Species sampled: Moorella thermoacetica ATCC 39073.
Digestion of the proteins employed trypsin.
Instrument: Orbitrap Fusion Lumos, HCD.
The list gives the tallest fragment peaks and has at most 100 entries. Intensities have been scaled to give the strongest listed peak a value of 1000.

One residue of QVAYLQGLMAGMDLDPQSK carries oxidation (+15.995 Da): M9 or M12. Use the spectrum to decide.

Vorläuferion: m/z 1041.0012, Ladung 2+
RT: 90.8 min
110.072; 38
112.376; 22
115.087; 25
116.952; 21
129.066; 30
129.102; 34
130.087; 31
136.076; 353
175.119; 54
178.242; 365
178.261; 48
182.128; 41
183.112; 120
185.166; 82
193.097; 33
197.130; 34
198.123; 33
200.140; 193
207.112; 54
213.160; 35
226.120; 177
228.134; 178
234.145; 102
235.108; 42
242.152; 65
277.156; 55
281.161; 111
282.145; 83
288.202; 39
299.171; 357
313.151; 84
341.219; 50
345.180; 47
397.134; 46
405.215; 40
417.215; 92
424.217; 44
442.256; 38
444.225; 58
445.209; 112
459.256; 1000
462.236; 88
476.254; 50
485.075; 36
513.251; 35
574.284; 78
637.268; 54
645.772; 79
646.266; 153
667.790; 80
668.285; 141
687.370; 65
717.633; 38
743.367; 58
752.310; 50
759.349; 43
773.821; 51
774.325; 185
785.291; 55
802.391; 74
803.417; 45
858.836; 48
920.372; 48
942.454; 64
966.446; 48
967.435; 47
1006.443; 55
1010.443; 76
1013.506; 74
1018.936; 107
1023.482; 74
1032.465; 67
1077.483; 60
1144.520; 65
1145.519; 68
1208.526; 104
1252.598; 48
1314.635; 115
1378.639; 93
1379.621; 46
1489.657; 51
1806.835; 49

The modified residue is M12: QVAYLQGLMAGM[Oxidation]DLDPQSK. Agreement with y9 at 1006.443 and y10 at 1077.483 is found for M12 but not for M9.

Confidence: 90%
Peak labels: y4 459.256 | b3 299.171 | imm Y 136.076 | a2 200.140 | b2 228.134 | int PQ 226.120 | y13-CH4SO 1314.635 | b4-NH3 445.209 | b3-H2O 281.161 | y11 1208.526 | y2 234.145 | y13 1378.639 | b4 462.236 | int PQS 313.151 | b3-NH3 282.145 | y5 574.284 | y7 802.391 | int LQ 242.152 | y6 687.370 | y9-CH4SO 942.454 | y10 1077.483 | b4-H2O 444.225 | b7-NH3 743.367 | int YL 277.156 | y9 1006.443 | int AY-CO 207.112 | y14-NH3 1489.657 | y3-NH3 345.180 | int AY 235.108 | int YLQ 405.215 | y1-H2O 129.102 | int PQ-CO 198.123 | y1-NH3 130.087 | int AG 129.066